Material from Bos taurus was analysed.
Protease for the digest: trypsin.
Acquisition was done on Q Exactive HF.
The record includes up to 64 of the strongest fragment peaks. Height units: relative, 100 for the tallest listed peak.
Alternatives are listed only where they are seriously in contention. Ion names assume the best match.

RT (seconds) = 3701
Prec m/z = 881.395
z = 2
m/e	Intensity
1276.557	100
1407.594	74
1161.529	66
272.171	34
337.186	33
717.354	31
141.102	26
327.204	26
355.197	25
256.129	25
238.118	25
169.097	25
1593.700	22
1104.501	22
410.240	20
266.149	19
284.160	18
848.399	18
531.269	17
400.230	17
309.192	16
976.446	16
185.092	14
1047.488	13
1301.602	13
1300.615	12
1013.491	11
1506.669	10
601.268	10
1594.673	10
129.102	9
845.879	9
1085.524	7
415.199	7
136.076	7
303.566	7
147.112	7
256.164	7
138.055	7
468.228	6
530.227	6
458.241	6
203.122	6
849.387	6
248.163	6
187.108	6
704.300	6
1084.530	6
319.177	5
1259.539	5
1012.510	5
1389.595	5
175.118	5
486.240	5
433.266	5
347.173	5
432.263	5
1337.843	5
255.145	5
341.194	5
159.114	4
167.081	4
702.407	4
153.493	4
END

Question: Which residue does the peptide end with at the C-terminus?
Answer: The residue is arginine (R).

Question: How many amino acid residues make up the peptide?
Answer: Residues: 16.

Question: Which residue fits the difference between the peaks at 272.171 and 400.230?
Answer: Taking the difference yields 128.059, in agreement with glutamine (Q), residue mass 128.059.

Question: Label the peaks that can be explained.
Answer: 141.102 a2 | 159.114 int(SV-CO) | 167.081 int(PS-H2O) | 169.097 b2 | 175.118 y1 | 185.092 int(PS) | 187.108 int(SV) | 238.118 b3-H2O | 255.145 y2-NH3 | 256.129 b3 | 266.149 int(PSV-H2O) | 272.171 y2 | 284.160 int(PSV) | 327.204 a4 | 337.186 b4-H2O | 355.197 b4 | 400.230 y3 | 415.199 int(PSVM) | 458.241 a5 | 468.228 b5-H2O | 486.240 b5 | 530.227 int(PSVMN(deam)) | 531.269 y4 | 601.268 b6 | 704.300 y12^2 | 717.354 y5 | 845.879 y15^2 | 848.399 y6 | 976.446 y7 | 1047.488 y8 | 1104.501 y9 | 1161.529 y10 | 1259.539 y11-NH3 | 1276.557 y11 | 1407.594 y12 | 1506.669 y13 | 1593.700 y14

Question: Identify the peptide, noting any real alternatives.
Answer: APSVMN(deam)GGAQMWMQPR
Confidence: firm, 99%
Other candidates: -

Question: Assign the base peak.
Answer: m/z 1276.557 is assigned as y11, that is, the last 11 residues (NGGAQMWMQPR), charge 1+.

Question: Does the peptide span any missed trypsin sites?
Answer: The peptide contains none.

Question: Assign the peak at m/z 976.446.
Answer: The peak at m/z 976.446 is the ion y7, which here means the last 7 residues (QMWMQPR), charge 1+.

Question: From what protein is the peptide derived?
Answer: Na(+)/H(+) exchange regulatory cofactor NHE-RF3 (PDZK1, Q3T0X8), residues 118 to 133.